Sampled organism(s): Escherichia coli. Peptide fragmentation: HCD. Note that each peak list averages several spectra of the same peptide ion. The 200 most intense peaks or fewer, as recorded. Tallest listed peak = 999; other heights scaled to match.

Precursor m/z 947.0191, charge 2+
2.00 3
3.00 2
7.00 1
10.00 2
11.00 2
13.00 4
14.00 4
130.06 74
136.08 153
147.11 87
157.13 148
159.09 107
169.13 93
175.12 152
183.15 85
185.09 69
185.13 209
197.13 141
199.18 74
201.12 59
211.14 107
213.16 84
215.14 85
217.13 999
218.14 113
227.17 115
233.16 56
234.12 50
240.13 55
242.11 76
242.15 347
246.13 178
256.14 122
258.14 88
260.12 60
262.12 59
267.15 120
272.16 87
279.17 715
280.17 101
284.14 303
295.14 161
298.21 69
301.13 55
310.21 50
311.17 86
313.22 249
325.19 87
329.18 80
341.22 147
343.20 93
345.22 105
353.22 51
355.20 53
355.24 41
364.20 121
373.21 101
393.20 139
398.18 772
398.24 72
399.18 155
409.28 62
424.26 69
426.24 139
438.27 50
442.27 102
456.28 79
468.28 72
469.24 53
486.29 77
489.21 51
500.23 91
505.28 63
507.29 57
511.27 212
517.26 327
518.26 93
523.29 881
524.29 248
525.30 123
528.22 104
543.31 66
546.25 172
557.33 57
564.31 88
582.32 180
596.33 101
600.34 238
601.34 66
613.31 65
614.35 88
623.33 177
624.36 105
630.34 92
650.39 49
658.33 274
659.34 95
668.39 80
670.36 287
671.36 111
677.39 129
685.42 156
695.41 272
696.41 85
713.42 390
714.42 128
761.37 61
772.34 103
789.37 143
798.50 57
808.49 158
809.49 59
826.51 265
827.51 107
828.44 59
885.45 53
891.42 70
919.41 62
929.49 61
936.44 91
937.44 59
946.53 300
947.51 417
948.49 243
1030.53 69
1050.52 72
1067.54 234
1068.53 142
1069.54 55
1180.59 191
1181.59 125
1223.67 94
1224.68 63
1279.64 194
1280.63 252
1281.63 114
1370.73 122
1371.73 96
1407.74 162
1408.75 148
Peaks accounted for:
  279.17 y2 +FL
  426.24 y3 +F
  523.29 y4 +P
  670.36 y5 +F
  1067.54 y8 +PWN
  185.13 b2 +AL
  242.15 b3 +G
  341.22 b4 +V
  442.27 b5 +T
  543.31 b6 +T
  600.34 b7 +G
  713.42 b8 +I
  826.51 b9 +L
  1223.67 b12 +PWN
  1370.73 b13 +F
  505.28 y4-18
  1050.52 y8-17
  424.26 b5-18
  582.32 b7-18
  695.41 b8-18
  808.49 b9-18
  157.13 a2
  313.22 a4
  685.42 a8
  798.50 a9
  240.13 internal-GVT-18
  242.11 internal-TTG-18
  258.14 internal-GVT
  260.12 internal-TTG
  272.16 internal-TGI
  373.21 internal-TTGI
  398.18 internal-PWN
  511.27 internal-LPWN
  789.37 internal-PWNFPF
  159.09 Imm-W
  280.17 y2 13C
  399.18 internal-PWN 13C
  524.29 y4 13C
  525.30 y4 13C2
  601.34 b7 13C
  671.36 y5 13C
  696.41 b8-18 13C
  714.42 b8 13C
  809.49 b9-18 13C
  827.51 b9 13C
  1068.53 y8 13C
  1069.54 y8 13C2
  1224.68 b12 13C
  1371.73 b13 13C
Rank 1: ALGVTTGILPWNFPFFL
Certainty: near certain, 99%
Modifications: none
Calculated mass: 1892.0236 Da
Intensity explained: 47%
Cleavages seen: 12 of 16
Taxon: Escherichia coli
Order taken from the database: A1-L2, P10-N12, F16-L17